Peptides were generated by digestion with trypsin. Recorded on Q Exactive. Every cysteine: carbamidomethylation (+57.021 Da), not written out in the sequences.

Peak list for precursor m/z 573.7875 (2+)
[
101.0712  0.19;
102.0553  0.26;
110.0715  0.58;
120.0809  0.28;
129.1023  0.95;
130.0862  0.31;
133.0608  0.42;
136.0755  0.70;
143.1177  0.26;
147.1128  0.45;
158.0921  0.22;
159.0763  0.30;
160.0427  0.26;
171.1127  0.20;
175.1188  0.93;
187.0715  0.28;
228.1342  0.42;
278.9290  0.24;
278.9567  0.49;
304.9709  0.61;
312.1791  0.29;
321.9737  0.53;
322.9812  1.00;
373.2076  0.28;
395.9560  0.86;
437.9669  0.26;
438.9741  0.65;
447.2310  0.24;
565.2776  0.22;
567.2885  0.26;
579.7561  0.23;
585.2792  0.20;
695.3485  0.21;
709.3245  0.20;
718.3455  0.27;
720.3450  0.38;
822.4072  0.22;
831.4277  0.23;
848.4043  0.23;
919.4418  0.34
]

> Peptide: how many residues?
11 residues in total.

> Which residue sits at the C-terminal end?
R = arginine.

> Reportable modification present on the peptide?
The answer is no.

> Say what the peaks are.
y1+ at 175.1188, y4+ at 447.2310, y6+ at 720.3450, y7+ at 848.4043, y8+ at 919.4418, b3+ at 228.1342, y1-NH3+ at 158.0921, a2+ at 101.0712, parent-NH3++ at 565.2776

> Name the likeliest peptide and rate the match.
GAVAQCISANR (0.99)

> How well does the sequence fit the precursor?
The error is -0.6 ppm relative to the theoretical m/z of 573.7878.

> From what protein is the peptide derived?
Protein transport protein Sec31A-like (LOC104238247, A0A1U7XFL9, Nicotiana sylvestris), residues 574 to 584; the same sequence is also encoded elsewhere (other genes: 2).

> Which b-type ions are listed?
b3.